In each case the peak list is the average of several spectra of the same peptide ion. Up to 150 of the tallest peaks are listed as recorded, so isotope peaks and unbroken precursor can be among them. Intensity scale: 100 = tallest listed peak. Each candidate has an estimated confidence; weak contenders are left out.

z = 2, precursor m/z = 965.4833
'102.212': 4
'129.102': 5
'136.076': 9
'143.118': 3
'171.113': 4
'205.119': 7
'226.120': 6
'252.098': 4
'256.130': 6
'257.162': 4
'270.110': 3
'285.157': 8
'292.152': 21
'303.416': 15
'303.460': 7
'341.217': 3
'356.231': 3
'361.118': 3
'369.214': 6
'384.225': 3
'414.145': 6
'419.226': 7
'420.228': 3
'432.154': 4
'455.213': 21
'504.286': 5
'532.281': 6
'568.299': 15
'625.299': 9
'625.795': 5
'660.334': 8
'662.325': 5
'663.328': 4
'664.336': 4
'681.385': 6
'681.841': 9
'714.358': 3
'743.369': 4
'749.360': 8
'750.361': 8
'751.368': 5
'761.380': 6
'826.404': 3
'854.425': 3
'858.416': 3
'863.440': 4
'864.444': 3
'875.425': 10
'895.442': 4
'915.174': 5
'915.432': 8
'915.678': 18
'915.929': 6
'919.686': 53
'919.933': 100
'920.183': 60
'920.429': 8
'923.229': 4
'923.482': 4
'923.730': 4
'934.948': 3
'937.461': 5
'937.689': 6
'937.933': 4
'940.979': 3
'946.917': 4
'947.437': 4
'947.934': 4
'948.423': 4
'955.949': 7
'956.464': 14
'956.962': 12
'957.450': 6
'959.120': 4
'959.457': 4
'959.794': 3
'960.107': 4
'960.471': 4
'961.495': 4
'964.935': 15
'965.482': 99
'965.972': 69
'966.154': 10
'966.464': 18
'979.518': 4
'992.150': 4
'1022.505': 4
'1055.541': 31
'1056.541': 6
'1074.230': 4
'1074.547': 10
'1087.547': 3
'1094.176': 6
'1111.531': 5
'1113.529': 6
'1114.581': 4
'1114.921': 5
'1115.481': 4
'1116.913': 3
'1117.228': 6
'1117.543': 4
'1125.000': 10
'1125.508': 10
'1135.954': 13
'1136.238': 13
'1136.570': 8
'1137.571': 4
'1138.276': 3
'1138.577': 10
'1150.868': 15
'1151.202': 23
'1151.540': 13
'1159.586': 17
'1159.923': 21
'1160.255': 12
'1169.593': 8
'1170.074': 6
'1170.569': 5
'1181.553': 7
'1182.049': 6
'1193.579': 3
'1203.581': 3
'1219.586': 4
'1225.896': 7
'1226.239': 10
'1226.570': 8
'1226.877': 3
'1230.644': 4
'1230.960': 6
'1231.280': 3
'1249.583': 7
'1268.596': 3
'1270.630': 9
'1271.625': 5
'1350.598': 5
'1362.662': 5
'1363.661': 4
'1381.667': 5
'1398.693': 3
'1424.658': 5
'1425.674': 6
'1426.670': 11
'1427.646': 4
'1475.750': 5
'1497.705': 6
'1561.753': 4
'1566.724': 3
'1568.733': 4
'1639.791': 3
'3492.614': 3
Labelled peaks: 1055.541 y9, 1169.593 y10 +N, 1270.630 y11 +T, 1398.693 y12 +Q, 1561.753 y13 +Y, 256.130 b3 +APS, 369.214 b4 +L, 532.281 b5 +Y, 660.334 b6 +Q, 761.380 b7 +T, 875.425 b8 +N, 1639.791 b14, 1381.667 y12-NH3, 743.369 b7-H2O, 341.217 a4, 504.286 a5, 956.464 precursor-H2O^2, 965.482 precursor^2, 136.076 immonium Y, 956.962 precursor-H2O^2 iso1, 957.450 precursor-H2O^2 iso2, 965.972 precursor^2 iso1, 966.464 precursor^2 iso2, 1056.541 y9 iso1, 1271.625 y11 iso1
Best hit: APSLYQTNPN(deam)YILYSKG, probability 0.90
Modifications: deamidation on N10
Formula: C89H132N20O28
Bonds covered: 7 of 16

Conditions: Derived from Escherichia coli. Precursor fragmentation: HCD.